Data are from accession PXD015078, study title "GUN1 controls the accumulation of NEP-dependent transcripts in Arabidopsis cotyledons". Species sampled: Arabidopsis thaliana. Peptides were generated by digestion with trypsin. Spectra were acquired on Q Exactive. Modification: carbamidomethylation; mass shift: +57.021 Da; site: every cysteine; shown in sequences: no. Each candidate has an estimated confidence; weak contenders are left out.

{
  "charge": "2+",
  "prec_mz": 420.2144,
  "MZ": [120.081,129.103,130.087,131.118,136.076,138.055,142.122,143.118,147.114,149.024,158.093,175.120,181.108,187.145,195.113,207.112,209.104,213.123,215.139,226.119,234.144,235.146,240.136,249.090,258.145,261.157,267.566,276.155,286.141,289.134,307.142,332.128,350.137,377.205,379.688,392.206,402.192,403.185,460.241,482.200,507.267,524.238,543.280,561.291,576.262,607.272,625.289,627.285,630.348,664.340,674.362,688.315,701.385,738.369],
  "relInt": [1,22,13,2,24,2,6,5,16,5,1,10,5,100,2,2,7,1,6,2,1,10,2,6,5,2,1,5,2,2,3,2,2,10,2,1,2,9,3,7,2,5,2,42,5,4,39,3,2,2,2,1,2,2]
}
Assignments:
147.114 → y(1)
276.155 → y(2)
377.205 → y(3)
524.238 → y(4)
625.289 → y(5)
738.369 → y(6)
215.139 → b(2)
129.103 → y(1)-H2O
130.087 → y(1)-NH3
258.145 → y(2)-H2O
460.241 → y(4)-CH4SO
561.291 → y(5)-CH4SO
607.272 → y(5)-H2O
187.145 → a(2)
249.090 → internal TM[Oxidation]
332.128 → internal TM[Oxidation]T-H2O
350.137 → internal TM[Oxidation]T
Best candidate: TITM[Oxidation]TEK, very high
Modified residues: oxidation on M4; Formula: C34H62N8O14S; Calculated mass: 838.4106 Da; Precursor error: +4.3 ppm; Intensity explained: 67%; Cleavages seen: 6 of 6; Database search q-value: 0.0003